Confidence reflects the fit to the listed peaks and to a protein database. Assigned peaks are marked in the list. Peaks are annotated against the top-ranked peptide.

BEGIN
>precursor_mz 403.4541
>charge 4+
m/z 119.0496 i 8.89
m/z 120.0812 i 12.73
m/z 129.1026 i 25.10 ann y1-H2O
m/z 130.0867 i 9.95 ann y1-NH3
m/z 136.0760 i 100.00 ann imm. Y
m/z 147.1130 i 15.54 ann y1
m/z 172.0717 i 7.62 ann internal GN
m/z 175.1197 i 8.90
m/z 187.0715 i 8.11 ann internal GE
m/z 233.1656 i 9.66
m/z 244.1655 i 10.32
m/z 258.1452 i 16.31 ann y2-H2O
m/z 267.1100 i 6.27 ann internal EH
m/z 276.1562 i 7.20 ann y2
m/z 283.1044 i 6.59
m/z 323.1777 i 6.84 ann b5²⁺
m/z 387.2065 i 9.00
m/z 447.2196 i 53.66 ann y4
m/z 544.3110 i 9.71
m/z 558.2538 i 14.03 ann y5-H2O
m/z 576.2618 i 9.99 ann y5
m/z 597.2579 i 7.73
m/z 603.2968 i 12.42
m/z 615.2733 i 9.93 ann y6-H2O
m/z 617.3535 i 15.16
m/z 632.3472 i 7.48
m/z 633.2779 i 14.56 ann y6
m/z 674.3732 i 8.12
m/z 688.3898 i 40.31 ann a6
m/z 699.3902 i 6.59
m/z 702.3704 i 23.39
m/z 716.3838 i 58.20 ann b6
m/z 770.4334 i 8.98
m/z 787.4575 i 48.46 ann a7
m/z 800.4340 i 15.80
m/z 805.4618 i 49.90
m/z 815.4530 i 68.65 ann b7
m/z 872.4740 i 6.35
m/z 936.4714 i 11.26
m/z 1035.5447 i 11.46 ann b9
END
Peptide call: HKEHIAVYGEGNEK (0.99)
Chemical formula: C70H107N21O23
Error: +1.5 ppm
Explained intensity: 68%
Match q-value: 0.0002
Protein match: Glutamine synthetase (SMACR_09041, A0A8S8ZJC2)

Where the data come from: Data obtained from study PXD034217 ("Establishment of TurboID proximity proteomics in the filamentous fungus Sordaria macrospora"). The sample originates from Sordaria macrospora. Sample details: material: mycelium; medium: Sordaria Westergaard's medium with 50 nM biotin and 40 mg/L arginine; time: 4 days growth; treatment: biotin boost 10 µM, 30 min; extract: biotin affinity purification (Strep-Tactin). Enzyme: trypsin. Spectrometer: Q Exactive HF. Fragment m/z values are singly charged equivalents where a charge could be assigned, and as recorded otherwise.